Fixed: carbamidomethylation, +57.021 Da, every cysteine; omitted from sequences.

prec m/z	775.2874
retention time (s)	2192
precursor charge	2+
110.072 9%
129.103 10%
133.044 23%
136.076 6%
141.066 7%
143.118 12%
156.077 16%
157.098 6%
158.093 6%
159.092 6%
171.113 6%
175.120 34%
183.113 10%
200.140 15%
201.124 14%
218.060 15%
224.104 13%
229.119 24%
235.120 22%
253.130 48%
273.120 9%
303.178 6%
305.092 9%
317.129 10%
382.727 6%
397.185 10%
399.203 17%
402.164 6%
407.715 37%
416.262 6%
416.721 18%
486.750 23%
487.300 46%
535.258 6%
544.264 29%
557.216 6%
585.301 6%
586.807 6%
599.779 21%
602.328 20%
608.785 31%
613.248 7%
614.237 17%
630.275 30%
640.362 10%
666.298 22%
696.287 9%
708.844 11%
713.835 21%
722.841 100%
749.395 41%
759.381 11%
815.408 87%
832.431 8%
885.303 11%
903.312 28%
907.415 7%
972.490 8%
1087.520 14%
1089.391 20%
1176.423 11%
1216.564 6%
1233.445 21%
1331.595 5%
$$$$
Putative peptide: VGCGSWECGCGSPH - firm
PTMs: only the fixed ones; Mass error: +3.8 ppm; Bonds covered: 10 of 13; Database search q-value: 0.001; Protein's organism: Methanococcus maripaludis; Observed mass: 1548.560 Da; Residues whose order the peaks leave open: V1-G2, E7-C8, G11-S12
Identified fragments: 156.077 y1 | 253.130 y2 | 397.185 y4 | 557.216 y5 | 614.237 y6 | 903.312 y8 | 1089.391 y9 | 1176.423 y10 | 1233.445 y11 | 157.098 b2 | 317.129 b3 | 235.120 y2-H2O | 885.303 y8-H2O | 129.103 a2 | 305.092 internal-CGS | 110.072 imm H | 133.044 imm C(cam) | 159.092 imm W

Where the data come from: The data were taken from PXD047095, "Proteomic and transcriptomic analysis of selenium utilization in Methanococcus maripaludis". The sample comes from Methanococcus maripaludis. Conditions of this sample: strain: JJ (DSM 2067); genome: CP026606; material: cells; medium: McSe medium. The peptides come from proteins digested with trypsin. Instrument: Q Exactive; fragmentation: HCD.